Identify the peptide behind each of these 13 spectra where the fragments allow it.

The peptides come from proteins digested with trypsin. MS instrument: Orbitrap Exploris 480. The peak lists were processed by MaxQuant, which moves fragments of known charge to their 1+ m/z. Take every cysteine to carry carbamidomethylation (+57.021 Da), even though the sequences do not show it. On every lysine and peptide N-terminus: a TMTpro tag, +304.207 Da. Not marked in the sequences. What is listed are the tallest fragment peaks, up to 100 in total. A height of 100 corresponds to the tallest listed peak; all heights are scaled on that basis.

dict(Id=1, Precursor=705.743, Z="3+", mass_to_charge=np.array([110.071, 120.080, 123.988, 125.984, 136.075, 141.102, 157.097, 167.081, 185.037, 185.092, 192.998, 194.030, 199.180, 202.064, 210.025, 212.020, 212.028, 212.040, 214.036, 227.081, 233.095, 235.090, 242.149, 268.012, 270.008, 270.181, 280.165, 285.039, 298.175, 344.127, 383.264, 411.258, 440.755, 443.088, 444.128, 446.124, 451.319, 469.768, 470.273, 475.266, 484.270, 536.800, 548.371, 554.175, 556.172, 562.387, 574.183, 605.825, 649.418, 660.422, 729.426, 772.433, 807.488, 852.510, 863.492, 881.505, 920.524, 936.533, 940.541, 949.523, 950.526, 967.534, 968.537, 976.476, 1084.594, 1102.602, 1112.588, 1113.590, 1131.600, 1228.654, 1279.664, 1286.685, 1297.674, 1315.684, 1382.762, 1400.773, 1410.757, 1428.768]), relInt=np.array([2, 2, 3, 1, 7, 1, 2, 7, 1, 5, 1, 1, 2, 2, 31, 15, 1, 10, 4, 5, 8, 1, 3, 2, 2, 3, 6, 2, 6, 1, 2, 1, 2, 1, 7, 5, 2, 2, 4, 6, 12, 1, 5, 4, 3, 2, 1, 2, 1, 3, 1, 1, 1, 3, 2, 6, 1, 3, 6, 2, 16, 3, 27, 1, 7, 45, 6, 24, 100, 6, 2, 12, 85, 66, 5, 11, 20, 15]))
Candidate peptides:
1) IIEFETGSATLTPK (probable, 90%)
Neutral mass: 2114.207 Da
Labelled peaks:
F immonium 120.080
y1 451.319
y2 548.371
y3 649.418
b3 660.422
b4 807.488
b5 936.533

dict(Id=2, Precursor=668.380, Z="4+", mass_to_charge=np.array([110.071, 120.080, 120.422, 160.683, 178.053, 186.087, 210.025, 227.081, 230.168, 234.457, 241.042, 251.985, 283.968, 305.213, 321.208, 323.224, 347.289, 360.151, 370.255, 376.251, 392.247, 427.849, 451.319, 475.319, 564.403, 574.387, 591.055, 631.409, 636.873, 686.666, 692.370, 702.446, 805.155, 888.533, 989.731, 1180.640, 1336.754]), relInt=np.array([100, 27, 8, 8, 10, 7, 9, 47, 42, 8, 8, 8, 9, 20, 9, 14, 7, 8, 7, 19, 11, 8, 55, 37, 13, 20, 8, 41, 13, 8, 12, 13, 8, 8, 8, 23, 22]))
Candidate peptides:
1) AVVGANAFAHASGIHQDGVLK (probable, 90%)
Neutral mass: 2669.491 Da
Labelled peaks:
H immonium 110.071
F immonium 120.080
internal AN 186.087
tag ion 305.213
b1 376.251
y1 451.319
b2 475.319
y2 564.403
b3 574.387
b4 631.409
b12-NH3++ 692.370
b5 702.446

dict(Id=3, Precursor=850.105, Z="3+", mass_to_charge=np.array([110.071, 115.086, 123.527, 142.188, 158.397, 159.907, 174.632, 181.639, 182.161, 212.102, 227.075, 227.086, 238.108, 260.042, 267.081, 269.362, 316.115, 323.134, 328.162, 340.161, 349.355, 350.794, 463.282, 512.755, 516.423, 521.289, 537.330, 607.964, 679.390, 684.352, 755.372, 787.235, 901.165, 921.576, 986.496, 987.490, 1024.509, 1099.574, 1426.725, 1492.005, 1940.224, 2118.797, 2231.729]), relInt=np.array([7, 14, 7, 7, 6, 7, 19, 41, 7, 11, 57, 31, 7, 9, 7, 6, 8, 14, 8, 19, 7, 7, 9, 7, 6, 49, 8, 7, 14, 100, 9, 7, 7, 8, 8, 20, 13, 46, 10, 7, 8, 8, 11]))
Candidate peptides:
1) TDYPNQVNNVLCFPFIFR (probable, 90%)
Neutral mass: 2547.293 Da
Labelled peaks:
internal VNN 328.162
internal PNQ 340.161
b2 521.289
y5 679.390
b3 684.352
y7 986.496
y8 1099.574
y11 1426.725

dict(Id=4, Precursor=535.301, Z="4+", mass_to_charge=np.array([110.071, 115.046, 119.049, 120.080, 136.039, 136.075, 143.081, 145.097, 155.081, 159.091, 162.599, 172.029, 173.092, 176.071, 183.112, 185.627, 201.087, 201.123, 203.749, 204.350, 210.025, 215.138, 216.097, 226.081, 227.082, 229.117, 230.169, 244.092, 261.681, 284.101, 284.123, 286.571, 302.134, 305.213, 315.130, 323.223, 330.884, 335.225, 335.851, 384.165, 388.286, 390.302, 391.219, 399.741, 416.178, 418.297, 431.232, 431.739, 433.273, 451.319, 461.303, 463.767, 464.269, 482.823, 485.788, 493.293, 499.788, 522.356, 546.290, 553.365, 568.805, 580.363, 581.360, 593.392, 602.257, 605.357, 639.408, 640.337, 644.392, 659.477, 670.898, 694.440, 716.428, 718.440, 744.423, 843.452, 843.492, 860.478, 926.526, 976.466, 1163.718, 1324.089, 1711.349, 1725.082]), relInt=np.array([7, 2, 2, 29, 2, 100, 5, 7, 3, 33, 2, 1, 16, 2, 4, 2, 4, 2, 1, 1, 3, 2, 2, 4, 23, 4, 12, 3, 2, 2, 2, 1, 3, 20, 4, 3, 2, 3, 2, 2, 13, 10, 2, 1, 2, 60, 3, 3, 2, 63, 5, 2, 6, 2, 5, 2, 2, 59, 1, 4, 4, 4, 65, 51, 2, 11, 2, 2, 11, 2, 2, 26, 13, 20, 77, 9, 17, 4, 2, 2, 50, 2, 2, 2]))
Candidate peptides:
1) IYYVTAENWTAAK (secure, 99%)
Neutral mass: 2137.175 Da
Labelled peaks:
Y immonium 136.075
internal AA 143.081
internal TA-CO 145.097
internal TA-H2O 155.081
W immonium 159.091
internal TA 173.092
internal VT-H2O 183.112
internal AE 201.087
internal VT 201.123
internal EN-CO 216.097
internal EN-H2O 226.081
internal EN 244.092
y2++ 261.681
internal TAE-H2O 284.123
internal TAE 302.134
tag ion 305.213
internal AEN 315.130
a1 390.302
internal TAEN 416.178
b1 418.297
y1 451.319
y2 522.356
a2 553.365
b2 581.360
y3 593.392
y4 694.440
a3 716.428
b3 744.423
b4 843.492
b5-H2O 926.526

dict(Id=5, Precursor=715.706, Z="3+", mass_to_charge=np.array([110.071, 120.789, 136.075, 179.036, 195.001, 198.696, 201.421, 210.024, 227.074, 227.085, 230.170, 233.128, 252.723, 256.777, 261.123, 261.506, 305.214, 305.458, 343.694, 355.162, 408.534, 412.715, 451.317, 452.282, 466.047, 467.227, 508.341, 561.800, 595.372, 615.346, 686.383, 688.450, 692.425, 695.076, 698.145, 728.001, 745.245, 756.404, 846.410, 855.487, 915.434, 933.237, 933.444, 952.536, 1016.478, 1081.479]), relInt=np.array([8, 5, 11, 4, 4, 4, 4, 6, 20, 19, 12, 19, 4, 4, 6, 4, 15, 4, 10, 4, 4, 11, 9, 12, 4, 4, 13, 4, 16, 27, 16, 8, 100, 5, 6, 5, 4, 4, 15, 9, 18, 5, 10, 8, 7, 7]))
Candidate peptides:
1) FYACSM(+15.99)LPYPSGK (secure, 99%)
Neutral mass: 2144.096 Da
Labelled peaks:
Y immonium 136.075
internal PY-CO 233.128
internal PY 261.123
tag ion 305.214
y1 451.317
b1 452.282
y2 508.341
y3 595.372
b2 615.346
b3 686.383
y4 692.425
b4 846.410
y5 855.487
b5-H2O 915.434
b5 933.444
y6 952.536
b6-CH4SO 1016.478

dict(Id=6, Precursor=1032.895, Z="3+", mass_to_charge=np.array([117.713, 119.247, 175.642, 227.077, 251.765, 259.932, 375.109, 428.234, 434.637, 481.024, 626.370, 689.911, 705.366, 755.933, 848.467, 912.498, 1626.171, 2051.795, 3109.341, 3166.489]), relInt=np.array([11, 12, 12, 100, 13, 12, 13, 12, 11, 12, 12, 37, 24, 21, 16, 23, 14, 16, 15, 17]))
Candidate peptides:
1) AKDDVIQMQGEVLENLPNATFR (uncertain, 60%)
Neutral mass: 3095.663 Da
Labelled peaks:
b7++ 689.911
y6 705.366
b11++ 912.498

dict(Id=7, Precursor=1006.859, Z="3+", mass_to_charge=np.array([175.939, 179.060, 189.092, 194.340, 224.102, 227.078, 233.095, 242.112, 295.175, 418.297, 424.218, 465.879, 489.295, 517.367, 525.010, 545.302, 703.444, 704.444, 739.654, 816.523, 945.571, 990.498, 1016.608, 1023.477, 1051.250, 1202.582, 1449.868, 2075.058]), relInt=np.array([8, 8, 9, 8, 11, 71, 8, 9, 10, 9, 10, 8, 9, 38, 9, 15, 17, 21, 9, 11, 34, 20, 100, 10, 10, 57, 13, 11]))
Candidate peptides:
1) LVWLEAPGSVTMEVPDCTAIAEVAR (probable, 90%)
Neutral mass: 3017.555 Da
Labelled peaks:
internal PGS-H2O 224.102
internal TM 233.095
internal PGS 242.112
b1 418.297
b2 517.367
y5 545.302
b3 703.444
b4 816.523
b5 945.571
y9 990.498
b6 1016.608
y11 1202.582

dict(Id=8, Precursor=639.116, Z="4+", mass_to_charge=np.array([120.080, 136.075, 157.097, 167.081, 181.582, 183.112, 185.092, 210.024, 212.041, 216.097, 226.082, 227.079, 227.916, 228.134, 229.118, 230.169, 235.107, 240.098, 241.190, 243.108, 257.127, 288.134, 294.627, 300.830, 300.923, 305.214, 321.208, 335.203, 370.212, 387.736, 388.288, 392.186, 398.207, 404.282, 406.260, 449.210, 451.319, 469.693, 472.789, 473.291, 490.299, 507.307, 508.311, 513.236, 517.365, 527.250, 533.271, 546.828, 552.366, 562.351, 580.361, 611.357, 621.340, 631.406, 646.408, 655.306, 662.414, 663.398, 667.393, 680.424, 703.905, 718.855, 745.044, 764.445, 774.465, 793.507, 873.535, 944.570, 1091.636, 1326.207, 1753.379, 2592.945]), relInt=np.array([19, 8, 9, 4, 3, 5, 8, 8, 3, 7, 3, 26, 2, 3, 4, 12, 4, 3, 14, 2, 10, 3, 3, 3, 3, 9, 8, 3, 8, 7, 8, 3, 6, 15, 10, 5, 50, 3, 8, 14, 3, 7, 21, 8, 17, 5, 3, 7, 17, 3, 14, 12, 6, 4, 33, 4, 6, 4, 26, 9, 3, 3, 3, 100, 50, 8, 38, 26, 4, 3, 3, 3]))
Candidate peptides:
1) VLEQVAFSQVEVGVPSEK (secure, 99%)
Neutral mass: 2552.435 Da
Labelled peaks:
F immonium 120.080
internal VG 157.097
internal PS-H2O 167.081
internal PS 185.092
internal SQ 216.097
internal QV 228.134
internal VE 229.118
internal FS 235.107
tag ion 305.214
b1 404.282
y1 451.319
b2 517.365
y2-H2O 562.351
y2 580.361
b3 646.408
y3 667.393
y4 764.445
b4 774.465
b5 873.535
b6 944.570
b7 1091.636

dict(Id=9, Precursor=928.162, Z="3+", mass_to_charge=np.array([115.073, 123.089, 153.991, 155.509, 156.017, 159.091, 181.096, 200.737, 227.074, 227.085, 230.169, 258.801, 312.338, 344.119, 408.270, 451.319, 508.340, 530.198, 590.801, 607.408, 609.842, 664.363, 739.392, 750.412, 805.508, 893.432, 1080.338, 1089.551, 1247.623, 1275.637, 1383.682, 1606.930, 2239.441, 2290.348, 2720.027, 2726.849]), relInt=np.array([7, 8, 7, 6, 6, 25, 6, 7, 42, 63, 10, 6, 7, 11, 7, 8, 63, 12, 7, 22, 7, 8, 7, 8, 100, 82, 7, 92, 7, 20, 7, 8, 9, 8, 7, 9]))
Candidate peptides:
1) DMINDPVWNNDVFLPTVGK (probable, 90%)
Neutral mass: 2781.464 Da
Labelled peaks:
W immonium 159.091
internal NND 344.119
y1 451.319
y2 508.340
internal WNND 530.198
y3 607.408
b3 664.363
y5 805.508
b5 893.432
b7 1089.551
b8 1275.637

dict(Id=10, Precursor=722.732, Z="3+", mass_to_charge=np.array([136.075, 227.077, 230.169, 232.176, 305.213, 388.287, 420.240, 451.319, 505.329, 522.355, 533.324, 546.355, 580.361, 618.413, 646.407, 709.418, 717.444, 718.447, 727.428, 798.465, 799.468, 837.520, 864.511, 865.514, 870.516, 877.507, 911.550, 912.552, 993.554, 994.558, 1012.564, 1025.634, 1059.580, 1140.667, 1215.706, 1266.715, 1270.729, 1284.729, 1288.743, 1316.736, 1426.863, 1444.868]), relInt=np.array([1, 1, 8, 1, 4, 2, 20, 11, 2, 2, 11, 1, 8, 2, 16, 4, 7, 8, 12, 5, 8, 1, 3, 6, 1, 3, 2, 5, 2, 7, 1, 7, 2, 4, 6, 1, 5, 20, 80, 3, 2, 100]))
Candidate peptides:
1) ALGYPAPGSYSEFAK (probable, 90%)
Neutral mass: 2165.174 Da
Labelled peaks:
Y immonium 136.075
tag ion 305.213
y1 451.319
y2-NH3 505.329
y2 522.355
b3 546.355
b4 709.418
y4 798.465
b6 877.507

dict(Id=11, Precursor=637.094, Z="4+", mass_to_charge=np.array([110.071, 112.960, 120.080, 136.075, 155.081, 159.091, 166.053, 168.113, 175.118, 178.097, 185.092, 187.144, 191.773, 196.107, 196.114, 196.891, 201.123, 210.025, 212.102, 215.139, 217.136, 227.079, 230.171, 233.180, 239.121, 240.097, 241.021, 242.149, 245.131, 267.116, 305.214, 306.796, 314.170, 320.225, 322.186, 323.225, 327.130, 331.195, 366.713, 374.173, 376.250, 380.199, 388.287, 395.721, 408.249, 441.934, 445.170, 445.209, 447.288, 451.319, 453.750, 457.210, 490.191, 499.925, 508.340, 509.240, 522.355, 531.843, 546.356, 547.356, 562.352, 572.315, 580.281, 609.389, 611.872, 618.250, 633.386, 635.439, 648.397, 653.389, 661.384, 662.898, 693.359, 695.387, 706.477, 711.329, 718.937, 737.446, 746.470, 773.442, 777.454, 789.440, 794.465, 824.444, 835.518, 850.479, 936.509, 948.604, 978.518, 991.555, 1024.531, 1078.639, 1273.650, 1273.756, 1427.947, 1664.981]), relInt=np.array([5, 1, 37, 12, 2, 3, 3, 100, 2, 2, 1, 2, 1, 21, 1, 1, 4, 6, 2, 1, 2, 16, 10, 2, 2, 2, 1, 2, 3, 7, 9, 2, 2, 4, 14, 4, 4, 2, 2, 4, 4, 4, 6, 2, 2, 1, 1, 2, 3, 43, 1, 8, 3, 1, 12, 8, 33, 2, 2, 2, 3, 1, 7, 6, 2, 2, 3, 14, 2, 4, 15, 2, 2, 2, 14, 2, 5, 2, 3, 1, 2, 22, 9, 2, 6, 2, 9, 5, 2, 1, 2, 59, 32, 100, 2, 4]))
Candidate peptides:
1) AAVDAGFVPNDYQVGQTGK (secure, 99%)
Neutral mass: 2544.347 Da
Labelled peaks:
F immonium 120.080
Y immonium 136.075
tag ion 305.214
internal PND 327.130
b1 376.250
b2 447.288
y1 451.319
internal PNDY 490.191
y2 508.340
b3 546.356
y3 609.389
internal PNDYQ 618.250
a4 633.386
b4 661.384
y4 737.446
b6 789.440
y5 794.465
b7 936.509

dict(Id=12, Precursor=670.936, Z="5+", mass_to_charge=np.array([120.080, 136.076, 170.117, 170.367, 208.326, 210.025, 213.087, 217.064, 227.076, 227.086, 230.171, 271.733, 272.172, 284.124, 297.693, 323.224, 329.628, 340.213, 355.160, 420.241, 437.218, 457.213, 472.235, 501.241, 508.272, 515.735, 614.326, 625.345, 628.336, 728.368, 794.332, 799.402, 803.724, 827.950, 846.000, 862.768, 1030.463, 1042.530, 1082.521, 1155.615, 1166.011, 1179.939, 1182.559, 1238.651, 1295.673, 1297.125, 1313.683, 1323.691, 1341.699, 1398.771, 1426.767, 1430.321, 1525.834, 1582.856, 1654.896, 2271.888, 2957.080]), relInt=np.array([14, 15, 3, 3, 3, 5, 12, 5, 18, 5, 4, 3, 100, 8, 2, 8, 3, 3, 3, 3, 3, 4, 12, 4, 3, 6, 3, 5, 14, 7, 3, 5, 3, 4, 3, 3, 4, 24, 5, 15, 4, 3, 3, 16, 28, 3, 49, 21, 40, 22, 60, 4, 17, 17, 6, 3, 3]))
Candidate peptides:
1) DAHPM(+15.99)AVLTGLVGAM(+15.99)SAFYPDAANINDPR (secure, 99%)
Neutral mass: 3349.644 Da
Labelled peaks:
F immonium 120.080
Y immonium 136.076
internal PD 213.087
y2 272.172
internal PDA 284.124
internal PDAA 355.160
b1 420.241
b6++ 472.235
y4 501.241
y5 614.326
b3 628.336
y6 728.368
y7 799.402
b7 1042.530
y10 1082.521
b8 1155.615
b9-H2O 1238.651
b10-H2O 1295.673
b10 1313.683
a11 1398.771
b11 1426.767
b12 1525.834
b13 1582.856

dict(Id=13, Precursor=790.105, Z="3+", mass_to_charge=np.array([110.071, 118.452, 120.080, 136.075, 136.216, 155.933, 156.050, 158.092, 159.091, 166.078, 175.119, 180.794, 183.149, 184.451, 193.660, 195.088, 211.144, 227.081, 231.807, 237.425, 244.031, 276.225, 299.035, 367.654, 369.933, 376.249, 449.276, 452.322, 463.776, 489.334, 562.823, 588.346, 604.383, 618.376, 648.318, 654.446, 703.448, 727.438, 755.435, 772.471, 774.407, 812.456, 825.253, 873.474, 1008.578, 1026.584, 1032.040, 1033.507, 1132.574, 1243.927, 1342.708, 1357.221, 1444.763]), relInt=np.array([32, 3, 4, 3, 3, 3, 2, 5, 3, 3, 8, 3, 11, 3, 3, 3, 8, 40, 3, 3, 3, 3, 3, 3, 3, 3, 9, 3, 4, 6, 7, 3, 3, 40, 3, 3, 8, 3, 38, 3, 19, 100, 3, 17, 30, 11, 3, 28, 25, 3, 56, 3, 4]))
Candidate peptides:
1) ALEHGITPIVCVGETLAQR (secure, 99%)
Neutral mass: 2367.293 Da
Labelled peaks:
H immonium 110.071
y1-NH3 158.092
y1 175.119
internal PI-CO 183.149
internal HG 195.088
internal PI 211.144
b1 376.249
b2 489.334
y5 588.346
b3 618.376
a4 727.438
b4 755.435
y7 774.407
b5 812.456
y8 873.474
b7-H2O 1008.578
b7 1026.584
y9 1033.507
y10 1132.574
y12 1342.708